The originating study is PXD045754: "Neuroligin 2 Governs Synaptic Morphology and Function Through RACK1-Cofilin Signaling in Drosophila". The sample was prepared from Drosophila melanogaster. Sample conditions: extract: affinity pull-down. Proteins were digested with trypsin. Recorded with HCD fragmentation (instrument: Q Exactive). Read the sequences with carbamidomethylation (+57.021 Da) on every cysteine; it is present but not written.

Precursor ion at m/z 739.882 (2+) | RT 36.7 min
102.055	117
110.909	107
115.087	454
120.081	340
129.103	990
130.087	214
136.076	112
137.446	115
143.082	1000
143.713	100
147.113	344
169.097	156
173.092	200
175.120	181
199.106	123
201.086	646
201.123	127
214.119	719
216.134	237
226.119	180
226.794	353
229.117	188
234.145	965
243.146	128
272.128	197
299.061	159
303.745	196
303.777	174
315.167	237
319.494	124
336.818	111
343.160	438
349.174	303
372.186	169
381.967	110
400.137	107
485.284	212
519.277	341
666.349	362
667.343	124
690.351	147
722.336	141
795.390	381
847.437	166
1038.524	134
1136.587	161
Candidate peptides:
* AAAEVNKEFGLDSK | 99%
Theoretical neutral mass: 1477.7413 Da; Intensity explained: 73%; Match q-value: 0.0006; Protein's organism: Drosophila melanogaster; Neutral mass: 1477.749 Da; Residues the ladder does not order: V5-K7, G10-L11
Fragment ions: 102.055 is Imm-E; 115.087 is a2; 120.081 is Imm-F; 129.103 is y1-H2O; 130.087 is y1-NH3; 143.082 is b2; 147.113 is y1; 173.092 is AE-CO internal; 201.086 is AE internal; 201.123 is EV-CO internal; 214.119 is b3; 216.134 is y2-H2O; 229.117 is EV internal; 234.145 is y2; 243.146 is NK internal; 315.167 is a4; 343.160 is b4; 349.174 is y3; 372.186 is NKE internal; 519.277 is y5; 666.349 is y6; 667.343 is b7-NH3; 795.390 is y7; 1136.587 is y10